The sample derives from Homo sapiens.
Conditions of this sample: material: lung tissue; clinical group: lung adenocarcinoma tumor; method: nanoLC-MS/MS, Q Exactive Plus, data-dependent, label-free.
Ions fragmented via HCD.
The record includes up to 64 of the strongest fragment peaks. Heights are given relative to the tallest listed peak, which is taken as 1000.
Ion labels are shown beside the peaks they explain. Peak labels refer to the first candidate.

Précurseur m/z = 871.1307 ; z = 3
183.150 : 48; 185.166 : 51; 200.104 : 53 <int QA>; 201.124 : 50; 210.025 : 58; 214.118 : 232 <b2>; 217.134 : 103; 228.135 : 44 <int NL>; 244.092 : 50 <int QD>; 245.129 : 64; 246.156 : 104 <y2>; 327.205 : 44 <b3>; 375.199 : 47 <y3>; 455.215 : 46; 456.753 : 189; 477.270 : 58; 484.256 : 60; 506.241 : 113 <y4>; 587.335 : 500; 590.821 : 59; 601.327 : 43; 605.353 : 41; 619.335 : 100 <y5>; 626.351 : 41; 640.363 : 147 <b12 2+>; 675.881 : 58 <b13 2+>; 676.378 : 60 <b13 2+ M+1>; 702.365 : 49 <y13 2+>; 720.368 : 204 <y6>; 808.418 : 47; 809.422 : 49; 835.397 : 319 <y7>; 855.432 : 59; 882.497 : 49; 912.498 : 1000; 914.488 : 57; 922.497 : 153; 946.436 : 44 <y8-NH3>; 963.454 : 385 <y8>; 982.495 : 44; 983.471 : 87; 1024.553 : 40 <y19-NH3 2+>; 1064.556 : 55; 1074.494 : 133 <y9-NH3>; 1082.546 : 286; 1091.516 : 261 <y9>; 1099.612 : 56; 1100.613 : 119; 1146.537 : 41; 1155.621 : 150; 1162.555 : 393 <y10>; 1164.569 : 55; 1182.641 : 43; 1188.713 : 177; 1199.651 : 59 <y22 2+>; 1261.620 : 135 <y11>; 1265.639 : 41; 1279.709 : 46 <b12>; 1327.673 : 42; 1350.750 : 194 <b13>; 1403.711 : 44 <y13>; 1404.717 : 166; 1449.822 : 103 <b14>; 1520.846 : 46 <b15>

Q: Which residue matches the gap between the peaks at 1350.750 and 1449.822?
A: Subtraction gives 99.072, which matches the residue mass of valine (V) (99.068).

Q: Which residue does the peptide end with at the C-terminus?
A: Arginine, R.

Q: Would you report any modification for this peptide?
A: No, none.

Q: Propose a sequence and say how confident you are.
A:
- VNLYGLLHGLQAAVAQQDTLMEAR, high

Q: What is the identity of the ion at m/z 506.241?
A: Ion y4 is the peak at m/z 506.241: the last 4 residues (MEAR), charge 1+.

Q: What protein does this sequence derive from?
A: Rho guanine nucleotide exchange factor 2 (ARHGEF2, Q92974), residues 743 to 766.

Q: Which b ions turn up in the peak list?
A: b2, b3, b12, b13, b14 and b15.